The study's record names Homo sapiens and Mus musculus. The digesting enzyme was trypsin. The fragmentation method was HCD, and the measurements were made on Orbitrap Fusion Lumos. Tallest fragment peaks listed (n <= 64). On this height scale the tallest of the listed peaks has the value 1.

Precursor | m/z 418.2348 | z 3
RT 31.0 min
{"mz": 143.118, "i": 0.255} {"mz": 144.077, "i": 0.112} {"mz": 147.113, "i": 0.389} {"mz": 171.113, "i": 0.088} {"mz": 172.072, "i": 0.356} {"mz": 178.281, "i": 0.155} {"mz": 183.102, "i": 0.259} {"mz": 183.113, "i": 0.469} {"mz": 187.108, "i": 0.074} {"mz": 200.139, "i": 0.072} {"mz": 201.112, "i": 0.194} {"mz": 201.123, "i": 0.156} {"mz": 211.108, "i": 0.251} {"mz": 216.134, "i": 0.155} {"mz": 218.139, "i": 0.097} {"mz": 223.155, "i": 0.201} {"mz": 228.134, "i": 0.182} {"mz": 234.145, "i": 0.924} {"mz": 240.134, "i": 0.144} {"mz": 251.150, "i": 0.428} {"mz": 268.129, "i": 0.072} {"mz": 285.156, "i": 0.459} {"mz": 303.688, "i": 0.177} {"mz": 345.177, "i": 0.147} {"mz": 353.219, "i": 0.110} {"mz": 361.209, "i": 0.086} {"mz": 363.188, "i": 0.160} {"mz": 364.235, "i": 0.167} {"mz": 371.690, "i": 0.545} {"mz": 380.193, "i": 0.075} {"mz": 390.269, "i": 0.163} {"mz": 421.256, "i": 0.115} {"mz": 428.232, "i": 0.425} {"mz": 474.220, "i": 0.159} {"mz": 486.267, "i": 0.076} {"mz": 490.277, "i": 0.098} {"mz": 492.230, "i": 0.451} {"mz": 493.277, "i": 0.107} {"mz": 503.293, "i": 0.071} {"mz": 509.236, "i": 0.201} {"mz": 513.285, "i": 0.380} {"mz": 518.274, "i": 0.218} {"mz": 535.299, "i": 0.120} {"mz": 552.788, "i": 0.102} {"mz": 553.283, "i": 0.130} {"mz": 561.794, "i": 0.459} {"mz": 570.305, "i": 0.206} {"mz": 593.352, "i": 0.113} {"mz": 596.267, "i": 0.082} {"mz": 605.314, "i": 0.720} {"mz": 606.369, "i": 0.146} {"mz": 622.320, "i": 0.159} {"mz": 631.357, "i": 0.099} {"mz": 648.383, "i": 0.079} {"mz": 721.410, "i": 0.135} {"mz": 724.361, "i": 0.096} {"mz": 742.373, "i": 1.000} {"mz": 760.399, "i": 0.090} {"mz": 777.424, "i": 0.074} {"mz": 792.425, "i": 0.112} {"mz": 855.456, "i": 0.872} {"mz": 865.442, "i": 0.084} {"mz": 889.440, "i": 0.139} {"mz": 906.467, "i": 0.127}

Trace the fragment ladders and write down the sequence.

Precursor: m/z 418.2348; charge: 3+; neutral mass: 1251.683 Da.

The y ladder begins at 19.018 (water plus a proton) and is read from the C-terminus:
y1 147.113: +128.095 = K
y2 234.145: +87.032 = S
y3 363.188: +129.043 = E
y4 492.230: +129.042 = E
y5 605.314: +113.084 = L/I
y6 742.373: +137.059 = H
y7 855.456: +113.083 = L/I
Remaining mass between the last y ion and MH+: 397.23 = an open gap

b-ion series, N-terminus onward, starting at 1.007 (a proton):
b2 228.134: +227.127 = a mass that would fit A + R, or L/I + N, or Q + V
b3 285.156: +57.022 = G
b? 648.383: +363.227 = an open gap

From b 285.156, y 855.456 and the neutral mass: 113.09 = L/I

These steps get as far as [gap 227.127]GLLHLEESK, leaving the gaps open. L stands for leucine or isoleucine, which have the same mass.

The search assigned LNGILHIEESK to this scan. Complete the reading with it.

- LN: calculated 227.127, observed 227.127
Total: 1251.682 Da calculated, 1251.683 Da from the precursor.

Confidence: firm, 99%
Peak identities: {"147.113": "y1", "234.145": "y2", "363.188": "y3", "492.230": "y4", "605.314": "y5", "742.373": "y6", "371.690": "y6^2", "855.456": "y7", "428.232": "y7^2", "513.285": "y9^2", "570.305": "y10^2", "228.134": "b2", "285.156": "b3", "648.383": "b6", "216.134": "y2-H2O", "345.177": "y3-H2O", "474.220": "y4-H2O", "724.361": "y6-H2O", "561.794": "y10-NH3^2", "211.108": "b2-NH3", "268.129": "b3-NH3", "631.357": "b6-NH3", "200.139": "a2", "143.118": "int(GI-CO)", "144.077": "int(NG-CO)", "171.113": "int(GI)", "172.072": "int(NG)", "223.155": "int(LH-CO)", "251.150": "int(LH)", "364.235": "int(ILH)", "380.193": "int(HIE)", "421.256": "int(GILH)", "493.277": "int(LHIE)", "509.236": "int(HIEE)"}